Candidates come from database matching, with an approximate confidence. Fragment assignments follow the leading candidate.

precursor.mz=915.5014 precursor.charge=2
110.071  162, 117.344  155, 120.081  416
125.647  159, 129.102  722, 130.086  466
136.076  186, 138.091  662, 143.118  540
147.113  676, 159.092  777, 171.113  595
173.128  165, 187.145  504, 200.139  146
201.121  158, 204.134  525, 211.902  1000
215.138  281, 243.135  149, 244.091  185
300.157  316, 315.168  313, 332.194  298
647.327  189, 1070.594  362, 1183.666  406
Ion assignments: y1 = 147.113; y2 = 204.134; y3 = 332.194; y5 = 647.327; b9 = 1070.594; b10 = 1183.666; y1-H2O = 129.102; y1-NH3 = 130.086; y3-NH3 = 315.168; Imm-W = 159.092
Suggested sequence: RITIVMNLELWEQGK
Reliability: 0.90
Matched intensity: 45%
Bond coverage: 5 of 14
Species: Bacillus subtilis
Observed mass: 1828.988 Da
Order not fixed by the main ion series: R1-E9, W11-E12

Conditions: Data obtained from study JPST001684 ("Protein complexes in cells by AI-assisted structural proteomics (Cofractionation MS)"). Sample: Bacillus subtilis subsp. subtilis str. 168. The sample: strain: 168. Proteins were subjected to digestion with trypsin. Mass spectrometer: Q Exactive.